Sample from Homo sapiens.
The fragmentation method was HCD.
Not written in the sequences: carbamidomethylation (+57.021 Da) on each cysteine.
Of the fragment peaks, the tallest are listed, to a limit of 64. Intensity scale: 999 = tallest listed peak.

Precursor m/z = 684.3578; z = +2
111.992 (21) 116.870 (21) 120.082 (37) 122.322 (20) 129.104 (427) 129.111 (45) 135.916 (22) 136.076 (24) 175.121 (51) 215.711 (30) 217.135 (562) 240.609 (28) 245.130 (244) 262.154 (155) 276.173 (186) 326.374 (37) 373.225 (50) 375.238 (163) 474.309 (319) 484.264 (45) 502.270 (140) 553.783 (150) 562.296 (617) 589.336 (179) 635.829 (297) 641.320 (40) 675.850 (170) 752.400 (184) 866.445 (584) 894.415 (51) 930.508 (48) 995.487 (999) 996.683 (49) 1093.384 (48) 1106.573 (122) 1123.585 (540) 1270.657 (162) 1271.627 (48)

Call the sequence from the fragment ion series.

The precursor m/z of 684.3578 at charge 2+ translates to a neutral mass of 1366.701 Da.

Start at 19.018 (water plus a proton) and follow the y series from the C-terminus:
y1 175.121: +156.103 = R
y2 262.154: +87.033 = S
y3 375.238: +113.084 = L/I
y4 474.309: +99.071 = V
y5 589.336: +115.027 = D
y6 752.400: +163.064 = Y
y7 866.445: +114.045 = N
y8 995.487: +129.042 = E
y9 1123.585: +128.098 = K
y10 1270.657: +147.072 = F
Interval from the last y ion to the full peptide (MH+): 97.05 = P

b series, reading in from the N-terminus, initial value a proton (1.007):
b2 245.130: +244.123 = a gap, perhaps F + P, or L/I + M
b3 373.225: +128.095 = K
b4 502.270: +129.045 = E
b? 894.415: +392.145 = a gap of unknown composition
b? 1106.573: +212.158 = a gap, perhaps L/I + V
From the last b ion to the whole peptide (MH+ - H2O): 243.12 = a gap, perhaps D + K, or R + S

Matched to PFKENYDVLSR, 1366.688 Da calc. The mass differences alone cannot distinguish L from I.

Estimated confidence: very high
Fragment matches:
imm. F: 120.082
imm. Y: 136.076
y(1): 175.121
a(2): 217.135
b(2): 245.130
y(2): 262.154
int FK: 276.173
b(3): 373.225
y(3): 375.238
y(4): 474.309
b(4)-H2O: 484.264
b(4): 502.270
b(9)++: 553.783
y(9)++: 562.296
y(5): 589.336
y(10)++: 635.829
precursor-NH3++: 675.850
y(6): 752.400
y(7): 866.445
b(7): 894.415
y(8): 995.487
b(9): 1106.573
y(9): 1123.585
y(10): 1270.657